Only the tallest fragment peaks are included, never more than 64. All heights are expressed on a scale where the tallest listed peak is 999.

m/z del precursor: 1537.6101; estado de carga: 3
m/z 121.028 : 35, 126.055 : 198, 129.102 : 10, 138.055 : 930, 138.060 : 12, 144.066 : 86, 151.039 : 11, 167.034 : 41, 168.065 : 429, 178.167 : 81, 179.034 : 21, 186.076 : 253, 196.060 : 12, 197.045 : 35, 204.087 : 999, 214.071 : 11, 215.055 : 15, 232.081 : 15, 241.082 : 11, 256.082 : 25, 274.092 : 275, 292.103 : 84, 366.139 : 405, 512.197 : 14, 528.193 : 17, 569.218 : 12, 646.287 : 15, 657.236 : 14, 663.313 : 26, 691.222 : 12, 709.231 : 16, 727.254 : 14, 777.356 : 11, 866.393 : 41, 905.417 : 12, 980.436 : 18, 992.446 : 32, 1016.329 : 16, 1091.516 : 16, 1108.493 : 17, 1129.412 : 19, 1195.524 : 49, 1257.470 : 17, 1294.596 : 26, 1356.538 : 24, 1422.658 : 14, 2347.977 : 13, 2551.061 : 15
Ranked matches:
* DEGDYFC(cam)ELQVSGANPMSSN(HexNAc5Hex5Fuc1NeuAc1)K - fairly high
PTMs: carbamidomethylation on C7 and an N-glycan of composition HexNAc5Hex5Fuc1NeuAc1 on N20
Elemental formula: C184H288N32O100S2
Error: +4.5 ppm
Share of listed intensity explained: 84%
Cleavages seen: 8 of 20
From protein: Thy-1 membrane glycoprotein (Thy1, P01831)
Taxon: Mus musculus
Measured neutral mass: 4609.808 Da
Annotated peaks:
m/z 121.028 : 35 (?), 126.055 : 198 (?), 129.102 : 10 (y1-H2O), 138.055 : 930 (oxonium HexNAc fragment), 138.060 : 12 (?), 144.066 : 86 (oxonium HexNAc fragment), 151.039 : 11 (?), 167.034 : 41 (?), 168.065 : 429 (oxonium HexNAc-2H2O), 178.167 : 81 (?), 179.034 : 21 (?), 186.076 : 253 (oxonium HexNAc-H2O), 196.060 : 12 (?), 197.045 : 35 (?), 204.087 : 999 (oxonium HexNAc), 214.071 : 11 (?), 215.055 : 15 (?), 232.081 : 15 (?), 241.082 : 11 (?), 256.082 : 25 (?), 274.092 : 275 (oxonium NeuAc-H2O), 292.103 : 84 (oxonium NeuAc), 366.139 : 405 (oxonium HexHexNAc), 512.197 : 14 (oxonium HexHexNAcFuc), 528.193 : 17 (oxonium Hex2HexNAc), 569.218 : 12 (?), 646.287 : 15 (y6-NH3), 657.236 : 14 (oxonium HexHexNAcNeuAc), 663.313 : 26 (y6), 691.222 : 12 (?), 709.231 : 16 (?), 727.254 : 14 (b6), 777.356 : 11 (y7), 866.393 : 41 (?), 905.417 : 12 (y9), 980.436 : 18 (?), 992.446 : 32 (y10), 1016.329 : 16 (b8), 1091.516 : 16 (y11), 1108.493 : 17 (?), 1129.412 : 19 (b9), 1195.524 : 49 (?), 1257.470 : 17 (b10), 1294.596 : 26 (?), 1356.538 : 24 (b11), 1422.658 : 14 (?), 2347.977 : 13 (Y0), 2551.061 : 15 (Y1)

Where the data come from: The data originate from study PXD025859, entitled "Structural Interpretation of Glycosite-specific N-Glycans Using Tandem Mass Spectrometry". The sample: organism: Mus musculus; material: brain; treatment: untreated; extract: C18 desalting, MAX then HILIC glycopeptide enrichment. Protease used: trypsin. How were the spectra acquired? On Orbitrap Fusion Lumos, using HCD.